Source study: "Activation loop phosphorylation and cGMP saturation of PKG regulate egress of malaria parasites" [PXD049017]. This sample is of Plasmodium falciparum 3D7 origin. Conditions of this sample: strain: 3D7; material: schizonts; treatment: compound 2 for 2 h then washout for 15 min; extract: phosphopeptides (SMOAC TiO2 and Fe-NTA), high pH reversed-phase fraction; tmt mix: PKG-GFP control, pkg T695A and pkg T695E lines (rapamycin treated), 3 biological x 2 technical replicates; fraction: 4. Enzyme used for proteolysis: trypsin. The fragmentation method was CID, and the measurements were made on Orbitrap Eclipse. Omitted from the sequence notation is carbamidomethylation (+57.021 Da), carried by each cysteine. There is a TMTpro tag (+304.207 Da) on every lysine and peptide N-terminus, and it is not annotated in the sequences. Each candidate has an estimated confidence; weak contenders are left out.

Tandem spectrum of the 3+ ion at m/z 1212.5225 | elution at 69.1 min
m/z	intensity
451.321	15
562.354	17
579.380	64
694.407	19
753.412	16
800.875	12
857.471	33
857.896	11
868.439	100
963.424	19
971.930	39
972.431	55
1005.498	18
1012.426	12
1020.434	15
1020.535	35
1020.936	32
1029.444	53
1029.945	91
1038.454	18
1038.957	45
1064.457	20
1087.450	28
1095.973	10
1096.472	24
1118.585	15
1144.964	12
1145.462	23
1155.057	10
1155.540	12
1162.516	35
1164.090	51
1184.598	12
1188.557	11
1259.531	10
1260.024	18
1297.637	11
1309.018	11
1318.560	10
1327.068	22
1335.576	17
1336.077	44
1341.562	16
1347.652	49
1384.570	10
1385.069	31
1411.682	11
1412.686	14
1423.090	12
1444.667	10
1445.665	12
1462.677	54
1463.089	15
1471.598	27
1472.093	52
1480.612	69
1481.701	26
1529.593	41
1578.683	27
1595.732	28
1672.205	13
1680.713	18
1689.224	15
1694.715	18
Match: GVYEDHLNDDHNNDDS[Phospho]NNYYYDQK
Est. probability: 99%
PTMs: phosphorylation on S16 | Intensity explained: 67% | Bonds covered: 15 of 23 | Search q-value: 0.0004
Assignments: y1 451.321; y2-17 562.354; y2 579.380; y3 694.407; b4 753.412; y4 857.471; b5 868.439; b14-17^2 963.424; b14^2 971.930; b14^2 isotope 972.431; b6 1005.498; b15-18^2 1020.434; y5 1020.535; b15-17^2 1020.936; b15^2 1029.444; b15^2 isotope 1029.945; y14-98^2 1038.454; y14-98^2 isotope 1038.957; y14^2 1087.450; y15-98^2 1095.973; y15-98^2 isotope 1096.472; b7 1118.585; y15^2 1144.964; y15^2 isotope 1145.462; b19-98^2 1259.531; b19-98^2 isotope 1260.024; y7 1297.637; y19-98^2 1335.576; y19-98^2 isotope 1336.077; b9 1347.652; y19^2 1384.570; y19^2 isotope 1385.069; y8 1411.682; y8 isotope 1412.686; b10-18 1444.667; b10-17 1445.665; b10 1462.677; y9 1578.683; y10-98 1595.732